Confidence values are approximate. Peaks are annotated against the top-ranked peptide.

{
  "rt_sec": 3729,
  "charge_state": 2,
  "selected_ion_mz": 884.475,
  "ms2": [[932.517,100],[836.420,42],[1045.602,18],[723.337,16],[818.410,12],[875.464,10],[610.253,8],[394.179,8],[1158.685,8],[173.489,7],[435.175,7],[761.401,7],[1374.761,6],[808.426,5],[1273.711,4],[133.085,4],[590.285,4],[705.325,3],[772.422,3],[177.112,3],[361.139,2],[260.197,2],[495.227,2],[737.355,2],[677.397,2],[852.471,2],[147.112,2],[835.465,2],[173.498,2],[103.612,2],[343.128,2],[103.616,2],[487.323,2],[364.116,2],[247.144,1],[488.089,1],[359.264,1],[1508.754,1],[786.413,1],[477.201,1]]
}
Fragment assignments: y1 +K = 147.112 | y2 +L = 260.197 | y3 +V = 359.264 | y4 +Q = 487.323 | y5 +W(+3.99) = 677.397 | y7 +GT = 835.465 | y8 +P = 932.517 | y9 +L = 1045.602 | y10 +L = 1158.685 | y11 +D = 1273.711 | y12 +T = 1374.761 | y13++ +M(+15.99) = 761.401 | b2 +FV = 247.144 | b3 +M(+15.99) = 394.179 | b4 +T = 495.227 | b5 +D = 610.253 | b6 +L = 723.337 | b7 +L = 836.420 | b13 = 1508.754 | b6-H2O = 705.325 | b7-CH4SO = 772.422 | b7-H2O = 818.410 | a7 = 808.426 | precursor-CH4SO++ = 852.471 | precursor-H2O++ = 875.464 | int M(+15.99)TD = 364.116 | int M(+15.99)TDL = 477.201
Sequences that fit:
1. FVM(+15.99)TDLLPGTW(+3.99)QVLK	90%
Calculated monoisotopic mass: 1766.9277 Da; Share of listed intensity explained: 87%; Neutral mass: 1766.935 Da

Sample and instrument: Peptides were produced with trypsin as the protease. Spectra were acquired by HCD fragmentation; the instrument was Orbitrap Fusion.